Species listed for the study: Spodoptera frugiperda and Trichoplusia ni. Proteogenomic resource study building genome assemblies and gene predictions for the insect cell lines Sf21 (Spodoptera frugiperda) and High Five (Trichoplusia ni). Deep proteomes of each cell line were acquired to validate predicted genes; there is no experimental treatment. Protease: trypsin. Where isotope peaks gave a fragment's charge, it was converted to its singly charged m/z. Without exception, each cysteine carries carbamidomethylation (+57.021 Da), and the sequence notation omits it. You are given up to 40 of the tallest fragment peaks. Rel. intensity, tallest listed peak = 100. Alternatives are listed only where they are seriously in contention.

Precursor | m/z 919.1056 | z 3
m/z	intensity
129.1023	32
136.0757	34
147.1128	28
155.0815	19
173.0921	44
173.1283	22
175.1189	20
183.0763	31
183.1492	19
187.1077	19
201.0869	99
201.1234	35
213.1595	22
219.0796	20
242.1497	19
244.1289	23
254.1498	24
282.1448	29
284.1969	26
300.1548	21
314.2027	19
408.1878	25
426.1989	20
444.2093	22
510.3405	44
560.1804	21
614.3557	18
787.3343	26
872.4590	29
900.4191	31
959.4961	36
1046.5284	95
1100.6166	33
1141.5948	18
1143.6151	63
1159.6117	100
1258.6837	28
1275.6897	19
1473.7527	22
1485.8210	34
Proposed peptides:
#1 EAVSGVQWM(+15.99)DYNTVLSSGW(+3.99)DHLLK (35%)
#2 EAVSGVQW(+15.99)MDYNTVLSSGW(+3.99)DHLLK (5%)
Observed mass: 2754.295 Da
Peak assignments for the first candidate:
* 129.1023 = y1-18
* 136.0757 = immonium Y
* 147.1128 = y1
* 173.0921 = a2
* 173.1283 = internal TV-28
* 183.0763 = b2-18
* 187.1077 = internal VS
* 201.0869 = b2
* 201.1234 = internal TV
* 213.1595 = internal VL
* 244.1289 = internal VSG
* 282.1448 = b3-18
* 300.1548 = b3
* 426.1989 = b5-18
* 444.2093 = b5
* 510.3405 = y4
* 872.4590 = y7
* 959.4961 = y8
* 1046.5284 = y9
* 1141.5948 = y10-18
* 1159.6117 = y10
* 1258.6837 = y11